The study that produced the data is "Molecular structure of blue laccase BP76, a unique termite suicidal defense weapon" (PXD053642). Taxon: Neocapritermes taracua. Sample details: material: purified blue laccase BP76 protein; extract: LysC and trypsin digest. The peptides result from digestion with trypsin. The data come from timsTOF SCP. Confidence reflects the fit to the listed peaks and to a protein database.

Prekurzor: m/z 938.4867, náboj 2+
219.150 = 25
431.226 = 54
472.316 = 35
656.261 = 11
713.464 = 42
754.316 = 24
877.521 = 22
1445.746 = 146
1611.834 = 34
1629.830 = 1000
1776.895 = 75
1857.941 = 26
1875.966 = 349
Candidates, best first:
* VFPSPDEEVYQLALLR, 0.90
Modified residues: none; Formula: C87H134N20O26; Bond coverage: 5 of 15; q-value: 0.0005; Source protein: Laccase BP76 (A0A0S3AND7); Location: 354-369; Termini: one end was not made by the enzyme
Peak assignments:
m/z 1629.830: y14
m/z 1875.966: prec
m/z 1445.746: y12
m/z 1776.895: y15
m/z 431.226: b4
m/z 713.464: y6
m/z 472.316: y4
m/z 1611.834: y14-H2O
m/z 219.150: a2